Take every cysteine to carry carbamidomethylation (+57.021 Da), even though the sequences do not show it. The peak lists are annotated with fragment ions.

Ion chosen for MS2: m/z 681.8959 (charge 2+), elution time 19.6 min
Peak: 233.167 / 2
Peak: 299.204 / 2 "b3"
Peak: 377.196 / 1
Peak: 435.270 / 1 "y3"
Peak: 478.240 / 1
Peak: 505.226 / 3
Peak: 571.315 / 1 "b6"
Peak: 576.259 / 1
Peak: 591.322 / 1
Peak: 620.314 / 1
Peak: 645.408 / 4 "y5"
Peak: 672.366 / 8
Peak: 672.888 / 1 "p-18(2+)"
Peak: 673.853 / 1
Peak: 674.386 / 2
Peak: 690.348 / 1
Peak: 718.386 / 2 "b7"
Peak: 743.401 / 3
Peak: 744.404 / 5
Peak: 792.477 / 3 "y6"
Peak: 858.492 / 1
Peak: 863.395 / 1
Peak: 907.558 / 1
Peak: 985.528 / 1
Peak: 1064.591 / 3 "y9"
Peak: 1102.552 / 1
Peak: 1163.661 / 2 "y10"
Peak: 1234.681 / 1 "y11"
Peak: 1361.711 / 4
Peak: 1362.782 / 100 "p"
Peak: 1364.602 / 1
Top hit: KAVGSQFPIIFR, 0.90
Mods: none
Chemical formula: C65H103N17O15
Calculated monoisotopic mass: 1361.7820 Da
Precursor error: -3.5 ppm
Share of listed intensity explained: 74%
Bond coverage: 6 of 11
Protein match: NADH:flavin oxidoreductase/NADH oxidase (Amuc_1951, B2UNP8)
Protein positions: 212-223
Organism: Akkermansia muciniphila
Neutral mass: 1361.777 Da

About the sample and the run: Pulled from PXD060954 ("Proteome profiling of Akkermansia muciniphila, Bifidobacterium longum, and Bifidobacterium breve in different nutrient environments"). The sample was sourced from Akkermansia muciniphila ATCC BAA-835. Cell pellets lysed in 8 M urea, reduced, FASP alkylation and trypsin digestion, C18 ZipTip desalting; nanoElute C18 (25 cm Aurora) separation on a timsTOF Pro in positive DDA-PASEF mode; spectral counting (NSAF) quantification. Sample conditions: strain: ATCC BAA-835; treatment: monoculture; medium: BHI base medium; material: cell pellet; time: 24 h. Digestion: trypsin. For these measurements the instrument was timsTOF Pro.